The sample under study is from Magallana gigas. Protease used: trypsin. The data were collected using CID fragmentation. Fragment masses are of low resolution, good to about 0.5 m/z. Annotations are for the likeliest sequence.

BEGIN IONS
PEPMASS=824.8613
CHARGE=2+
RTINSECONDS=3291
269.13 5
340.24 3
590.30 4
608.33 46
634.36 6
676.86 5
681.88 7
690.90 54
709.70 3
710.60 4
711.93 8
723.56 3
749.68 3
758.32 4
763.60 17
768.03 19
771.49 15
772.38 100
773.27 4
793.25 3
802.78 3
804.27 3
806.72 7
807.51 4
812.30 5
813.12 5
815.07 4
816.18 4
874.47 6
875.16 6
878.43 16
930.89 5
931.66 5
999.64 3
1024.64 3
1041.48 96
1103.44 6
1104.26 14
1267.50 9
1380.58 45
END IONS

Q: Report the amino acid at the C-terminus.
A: It is serine (S).

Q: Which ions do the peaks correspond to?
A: 269.13 y2 | 590.30 y5-H2O | 608.33 y5 | 634.36 b10++ | 690.90 b11++ | 763.60 b12-H2O++ | 771.49 y6 | 772.38 b12++ | 878.43 b7 | 1041.48 b8 | 1267.50 b10 | 1380.58 b11

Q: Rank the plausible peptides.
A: DSNFREEYPEIYS
Conf.: 99%

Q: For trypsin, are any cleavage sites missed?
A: 1 missed, following R5.

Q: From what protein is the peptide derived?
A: Uncharacterized protein (A0A8W8N390), residues 130 to 142 (not unique: other genes encoding it, 3).

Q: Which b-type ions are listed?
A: b7, b8, b10, b11 and b12.

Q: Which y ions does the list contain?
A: y2, y5 and y6.